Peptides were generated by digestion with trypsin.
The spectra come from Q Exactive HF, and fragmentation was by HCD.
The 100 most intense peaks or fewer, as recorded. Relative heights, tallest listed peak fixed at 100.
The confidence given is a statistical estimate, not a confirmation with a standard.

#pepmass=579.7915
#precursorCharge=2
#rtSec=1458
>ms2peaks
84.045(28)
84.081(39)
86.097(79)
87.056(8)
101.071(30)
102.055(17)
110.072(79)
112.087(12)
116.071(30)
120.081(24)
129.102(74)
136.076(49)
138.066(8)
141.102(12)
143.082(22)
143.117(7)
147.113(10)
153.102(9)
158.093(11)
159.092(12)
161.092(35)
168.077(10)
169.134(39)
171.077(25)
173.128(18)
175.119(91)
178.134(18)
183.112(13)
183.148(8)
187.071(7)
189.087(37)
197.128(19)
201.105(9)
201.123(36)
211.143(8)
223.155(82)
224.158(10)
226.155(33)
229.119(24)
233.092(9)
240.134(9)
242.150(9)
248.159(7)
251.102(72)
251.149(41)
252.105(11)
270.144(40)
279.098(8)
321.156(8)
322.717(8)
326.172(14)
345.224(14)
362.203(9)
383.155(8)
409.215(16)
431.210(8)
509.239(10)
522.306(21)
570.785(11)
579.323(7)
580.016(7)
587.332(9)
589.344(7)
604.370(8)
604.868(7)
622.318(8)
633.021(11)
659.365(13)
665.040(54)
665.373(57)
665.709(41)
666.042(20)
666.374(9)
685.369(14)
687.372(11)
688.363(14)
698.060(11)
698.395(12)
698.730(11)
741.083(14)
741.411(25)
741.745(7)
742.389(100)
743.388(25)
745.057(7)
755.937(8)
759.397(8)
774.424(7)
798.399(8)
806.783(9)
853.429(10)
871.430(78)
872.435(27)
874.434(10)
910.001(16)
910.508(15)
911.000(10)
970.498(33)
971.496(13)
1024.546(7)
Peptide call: STVEGYIAYR
ID confidence: 0.99
Could also be: none
Modifications: none; Formula: C52H79N13O17; Monoisotopic mass: 1157.5717 Da; Precursor mass error: -2.8 ppm; Cleavages seen: 7 of 9; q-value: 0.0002; Peptide ends: one end was not made by the enzyme
Ions assigned: 84.045 immonium E-H2O, 86.097 immonium L/I, 102.055 immonium E, 112.087 immonium R-NH3, 136.076 immonium Y, 158.093 y(1)-NH3, 161.092 a(2), 171.077 b(2)-H2O, 175.119 y(1), 189.087 b(2), 270.144 b(3)-H2O, 321.156 y(2)-NH3, 409.215 y(3), 522.306 y(4), 570.785 p-H2O^2, 685.369 y(5), 742.389 y(6), 743.388 y(6)+i, 871.430 y(7), 872.435 y(7)+i, 970.498 y(8), 971.496 y(8)+i